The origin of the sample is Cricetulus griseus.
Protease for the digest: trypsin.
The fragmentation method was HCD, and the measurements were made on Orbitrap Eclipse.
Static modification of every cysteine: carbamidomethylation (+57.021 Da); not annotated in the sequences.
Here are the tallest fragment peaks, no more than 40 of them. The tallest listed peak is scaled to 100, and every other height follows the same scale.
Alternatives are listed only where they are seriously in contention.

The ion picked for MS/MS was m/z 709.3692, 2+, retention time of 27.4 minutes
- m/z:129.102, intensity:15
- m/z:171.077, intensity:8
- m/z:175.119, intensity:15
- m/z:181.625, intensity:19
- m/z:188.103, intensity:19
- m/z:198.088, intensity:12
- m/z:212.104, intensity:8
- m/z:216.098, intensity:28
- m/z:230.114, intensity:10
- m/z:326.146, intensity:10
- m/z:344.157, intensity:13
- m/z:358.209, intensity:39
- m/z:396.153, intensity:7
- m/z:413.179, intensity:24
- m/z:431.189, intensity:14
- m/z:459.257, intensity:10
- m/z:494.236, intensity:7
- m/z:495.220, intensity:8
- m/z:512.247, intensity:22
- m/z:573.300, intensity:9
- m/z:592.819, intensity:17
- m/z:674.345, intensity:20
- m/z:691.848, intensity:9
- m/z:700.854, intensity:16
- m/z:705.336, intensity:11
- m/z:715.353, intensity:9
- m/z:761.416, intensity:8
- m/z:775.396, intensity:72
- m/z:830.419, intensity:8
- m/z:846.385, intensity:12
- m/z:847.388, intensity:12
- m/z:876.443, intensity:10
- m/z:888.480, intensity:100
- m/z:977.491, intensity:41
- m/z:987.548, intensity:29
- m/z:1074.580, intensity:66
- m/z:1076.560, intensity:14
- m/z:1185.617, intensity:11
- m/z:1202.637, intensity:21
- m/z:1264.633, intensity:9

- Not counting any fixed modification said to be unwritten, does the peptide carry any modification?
  No reportable modification.

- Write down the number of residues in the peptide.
  13 residues long.

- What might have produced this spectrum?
  #1 NTQSVITTNTPNK: 99%

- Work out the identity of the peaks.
  888.480 y8, 775.396 y7, 1074.580 y10, 358.209 y3, 987.548 y9, 216.098 b2, 413.179 b4-H2O, 512.247 b5-H2O, 1202.637 y11, 674.345 y6, 188.103 a2, 592.819 y11-H2O++, 700.854 prec-NH3++, 129.102 y1-H2O, 431.189 b4, 344.157 b3, 198.088 b2-H2O, 1185.617 y11-NH3, 326.146 b3-H2O, 459.257 y4, 230.114 internal TQ, 573.300 y5, 212.104 internal PN

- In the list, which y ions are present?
  y3, y4, y5, y6, y7, y8, y9, y10 and y11.

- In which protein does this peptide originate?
  Integrator complex subunit 2 (Ints2, A0A061I0S4), residues 979 to 991; number of other genes with the same peptide: 1.